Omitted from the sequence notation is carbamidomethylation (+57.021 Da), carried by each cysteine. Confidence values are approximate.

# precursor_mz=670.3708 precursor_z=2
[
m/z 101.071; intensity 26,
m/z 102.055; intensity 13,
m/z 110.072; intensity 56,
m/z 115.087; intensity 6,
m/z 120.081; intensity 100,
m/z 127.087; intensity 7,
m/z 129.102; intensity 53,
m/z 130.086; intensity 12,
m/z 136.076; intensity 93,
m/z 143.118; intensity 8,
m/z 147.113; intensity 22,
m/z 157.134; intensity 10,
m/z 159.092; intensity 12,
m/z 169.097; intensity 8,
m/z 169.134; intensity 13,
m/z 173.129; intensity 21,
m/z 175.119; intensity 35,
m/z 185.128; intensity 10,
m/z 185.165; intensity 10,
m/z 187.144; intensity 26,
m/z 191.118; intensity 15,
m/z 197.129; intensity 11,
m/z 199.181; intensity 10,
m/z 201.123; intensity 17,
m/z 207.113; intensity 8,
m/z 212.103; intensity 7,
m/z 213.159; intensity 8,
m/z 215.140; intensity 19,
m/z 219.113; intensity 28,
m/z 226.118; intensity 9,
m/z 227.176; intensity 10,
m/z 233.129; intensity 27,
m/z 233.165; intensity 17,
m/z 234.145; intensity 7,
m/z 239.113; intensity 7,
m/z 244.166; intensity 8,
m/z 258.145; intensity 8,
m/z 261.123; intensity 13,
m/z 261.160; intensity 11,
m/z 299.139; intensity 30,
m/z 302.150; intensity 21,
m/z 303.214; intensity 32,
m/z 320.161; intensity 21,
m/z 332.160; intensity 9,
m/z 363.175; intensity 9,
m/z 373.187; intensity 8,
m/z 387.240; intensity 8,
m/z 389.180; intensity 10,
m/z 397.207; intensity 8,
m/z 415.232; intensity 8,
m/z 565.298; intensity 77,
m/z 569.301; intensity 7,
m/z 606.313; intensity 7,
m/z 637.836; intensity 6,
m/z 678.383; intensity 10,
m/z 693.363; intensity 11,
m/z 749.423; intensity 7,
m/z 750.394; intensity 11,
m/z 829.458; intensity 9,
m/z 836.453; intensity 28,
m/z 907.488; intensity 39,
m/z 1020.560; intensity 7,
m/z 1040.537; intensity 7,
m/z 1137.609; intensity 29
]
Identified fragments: y(1) (147.113), y(2) (234.145), y(3) (397.207), y(5) (565.298), y(6) (678.383), y(7) (749.423), y(8) (836.453), y(9) (907.488), b(2) (219.113), b(3) (320.161), y(1)-H2O (129.102), y(1)-NH3 (130.086), b(3)-H2O (302.150), b(4)-H2O (415.232), a(2) (191.118), internal IA-CO (157.134), internal PA (169.097), internal IA (185.128), internal TI-CO (187.144), internal TI-H2O (197.129), internal TI (215.140), internal PAY (332.160), immonium F (120.081), immonium Y (136.076)
Possible sequences:
1) FATIASAIPAYSK, near certain, 99%
Mods: none
Monoisotopic mass: 1338.7184 Da
Precursor error: +6.5 ppm
Share of listed intensity explained: 54%
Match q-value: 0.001
Protein match: Serine palmitoyltransferase 1 (SPTLC1, O15269)
Position in protein: 168-180
Neutral mass: 1338.727 Da
Cleavage: one end was not made by the enzyme
Residues the ladder does not order: F1-A2, P9-A10

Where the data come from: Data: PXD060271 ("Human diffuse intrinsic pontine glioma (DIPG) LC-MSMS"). This sample is of Homo sapiens origin. Conditions of this sample: material: cells; extract: anti-Flag immunoprecipitation. The peptides result from digestion with trypsin. Which instrument and fragmentation? Q Exactive HF and HCD.